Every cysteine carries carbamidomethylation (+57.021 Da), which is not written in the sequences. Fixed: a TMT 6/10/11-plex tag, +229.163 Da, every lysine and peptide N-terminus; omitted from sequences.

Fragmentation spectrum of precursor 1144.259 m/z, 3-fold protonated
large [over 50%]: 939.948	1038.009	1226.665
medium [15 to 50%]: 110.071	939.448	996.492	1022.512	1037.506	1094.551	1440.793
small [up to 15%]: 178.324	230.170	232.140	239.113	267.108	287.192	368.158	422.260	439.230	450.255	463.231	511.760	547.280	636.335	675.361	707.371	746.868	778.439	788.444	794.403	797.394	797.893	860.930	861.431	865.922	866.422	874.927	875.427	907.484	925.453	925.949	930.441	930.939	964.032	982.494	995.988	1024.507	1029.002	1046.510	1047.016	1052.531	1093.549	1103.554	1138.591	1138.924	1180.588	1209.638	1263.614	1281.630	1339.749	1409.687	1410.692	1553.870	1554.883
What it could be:
  GYWASLDASTQTTHELTIPNNLIGCIIGR, probability 0.99
Calculated monoisotopic mass: 3429.7554 Da
Backbone bonds with an ion: 19 of 28
Protein: Poly(rC)-binding protein 1 (PCBP1, Q15365)
Taxon: Homo sapiens
Order not fixed by the main ion series: T12-H14, P19-L22, G24-I27, G28-R29
Ion assignments:
1226.665  y11
1038.009  b17-H2O++ isotope
939.948  b15++ isotope
939.448  b15++
1037.506  b17-H2O++
996.492  b16++ isotope
1022.512  b7
110.071  immonium H
1440.793  y13
1093.549  b8
707.371  b4
1047.016  b17++ isotope
875.427  b14++ isotope
995.988  b16++
1138.924  p-NH3+++ isotope
1180.588  b9
1339.749  y12
794.403  b5
675.361  y6
1554.883  y14 isotope
450.255  b2
636.335  b3
1046.510  b17++
907.484  b6
874.927  b14++
930.939  b15-NH3++
267.108  internal-HE
1553.870  y14
1209.638  y11-NH3
865.922  b14-H2O++
788.444  y7
230.170  intact tag
1263.614  b10-H2O
1281.630  b10
232.140  y2
1138.591  p-NH3+++
239.113  internal-TH
1410.692  b11 isotope
930.441  b15-H2O++
287.192  b1
1409.687  b11
422.260  a2
439.230  internal-IPNN
368.158  internal-THE

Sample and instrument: Material from Homo sapiens was analysed. The digesting enzyme was trypsin. Setup: Orbitrap Fusion Lumos, HCD.